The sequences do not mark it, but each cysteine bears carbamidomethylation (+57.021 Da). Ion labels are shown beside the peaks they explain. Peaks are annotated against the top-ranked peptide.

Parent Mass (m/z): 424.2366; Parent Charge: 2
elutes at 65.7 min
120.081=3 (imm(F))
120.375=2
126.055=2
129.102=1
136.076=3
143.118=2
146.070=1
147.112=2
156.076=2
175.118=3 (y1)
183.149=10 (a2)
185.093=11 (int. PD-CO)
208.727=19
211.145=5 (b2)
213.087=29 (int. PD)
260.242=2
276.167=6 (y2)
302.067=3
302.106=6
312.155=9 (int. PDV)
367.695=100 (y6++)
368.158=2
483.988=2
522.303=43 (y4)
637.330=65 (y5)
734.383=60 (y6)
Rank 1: IPDVFTR (confident)
Formula: C39H62N10O11
Calculated mass: 846.4600 Da
Share of listed intensity explained: 88%
Bonds covered: 5 of 6
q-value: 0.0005
Protein match: Polyphosphate kinase (ppk, A0A3S6QNH4)
Location: 182-188
Organism: Liquorilactobacillus hordei
Stretches of unproven order: V4-F5

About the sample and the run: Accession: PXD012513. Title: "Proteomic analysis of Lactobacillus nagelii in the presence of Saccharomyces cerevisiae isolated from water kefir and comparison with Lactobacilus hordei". Conditions of this sample: organism: Liquorilactobacillus hordei; strain: TMW 1.1822; material: whole culture cells; treatment: none (single culture); time: 10 hour; medium: water kefir medium. The digest was prepared with trypsin. Mass spectrometer Q Exactive HF, fragmentation HCD.